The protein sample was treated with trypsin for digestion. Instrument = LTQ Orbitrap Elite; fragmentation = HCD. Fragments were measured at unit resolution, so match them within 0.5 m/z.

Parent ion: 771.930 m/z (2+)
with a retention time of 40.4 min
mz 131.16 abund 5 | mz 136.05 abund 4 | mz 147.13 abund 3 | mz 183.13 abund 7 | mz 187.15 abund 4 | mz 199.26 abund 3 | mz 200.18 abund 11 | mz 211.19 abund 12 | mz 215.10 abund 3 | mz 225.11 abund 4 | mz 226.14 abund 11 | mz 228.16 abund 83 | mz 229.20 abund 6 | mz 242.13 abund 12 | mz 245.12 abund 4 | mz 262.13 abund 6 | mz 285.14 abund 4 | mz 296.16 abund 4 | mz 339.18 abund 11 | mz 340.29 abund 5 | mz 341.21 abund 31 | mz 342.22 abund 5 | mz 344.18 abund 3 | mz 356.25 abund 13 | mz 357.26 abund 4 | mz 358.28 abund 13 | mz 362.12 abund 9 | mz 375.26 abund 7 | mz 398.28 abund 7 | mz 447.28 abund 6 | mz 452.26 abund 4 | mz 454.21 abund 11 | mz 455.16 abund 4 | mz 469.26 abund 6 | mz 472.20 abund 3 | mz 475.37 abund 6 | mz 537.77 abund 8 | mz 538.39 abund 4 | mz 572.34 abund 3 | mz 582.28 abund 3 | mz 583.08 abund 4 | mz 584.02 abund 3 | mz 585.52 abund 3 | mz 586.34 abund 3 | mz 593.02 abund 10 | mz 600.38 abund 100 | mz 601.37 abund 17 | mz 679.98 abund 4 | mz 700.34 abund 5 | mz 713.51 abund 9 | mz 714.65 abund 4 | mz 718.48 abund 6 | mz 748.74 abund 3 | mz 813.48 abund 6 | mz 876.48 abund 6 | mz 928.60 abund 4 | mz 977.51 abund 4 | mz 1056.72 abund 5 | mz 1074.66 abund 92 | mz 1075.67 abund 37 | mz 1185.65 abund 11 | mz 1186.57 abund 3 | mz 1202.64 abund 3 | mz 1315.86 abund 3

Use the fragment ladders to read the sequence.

The 2+ precursor ion, m/z 771.930, has neutral mass 1541.845 Da.

Reading from the C-terminal end, the y series starts at water plus a proton (19.018):
y1 147.13: +128.11 = K/Q
y2 262.13: +115.00 = D
y3 375.26: +113.13 = L/I
y5 600.38: +225.12 = perhaps K/Q + P (order unknown)
y6 713.51: +113.13 = L/I
y7 876.48: +162.97 = Y
y8 977.51: +101.03 = T
y9 1074.66: +97.15 = P
y10 1202.64: +127.98 = K/Q
y11 1315.86: +113.22 = L/I
MH+ exceeds the last y ion by 226.99, corresponding to perhaps A + R, or K/Q + V, or L/I + N (order unknown)

With a proton (1.007) as the starting point, the b ladder from the N-terminus reads:
b2 228.16: +227.15 = perhaps A + R, or K/Q + V, or L/I + N (order unknown)
b3 341.21: +113.05 = L/I
b4 469.26: +128.05 = K/Q

From these steps alone: {227.15}L(K/Q)PTYL{225.12}LD(K/Q). Each L may be isoleucine.

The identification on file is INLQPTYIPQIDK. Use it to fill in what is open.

227.15 Da is IN, whose residues add up to 227.127.
225.12 Da is PQ, whose residues add up to 225.111.
Peptide mass: 1541.845 Da (calculated).

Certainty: 0.99
Marked peaks: imm(Y) = 136.05, y1 = 147.13, a2 = 200.18, b2-NH3 = 211.19, b2 = 228.16, y2-NH3 = 245.12, y2 = 262.13, b3 = 341.21, y3-NH3 = 358.28, y3 = 375.26, b4-NH3 = 452.26, b4 = 469.26, y9(2+) = 537.77, a5 = 538.39, y5-H2O = 582.28, y10-H2O(2+) = 593.02, y5 = 600.38, y5 iso1 = 601.37, y6 = 713.51, y6 iso1 = 714.65, b7-NH3 = 813.48, y7 = 876.48, y8 = 977.51, y9 = 1074.66, y9 iso1 = 1075.67, y10-NH3 = 1185.65, y10-NH3 iso1 = 1186.57, y10 = 1202.64, y11 = 1315.86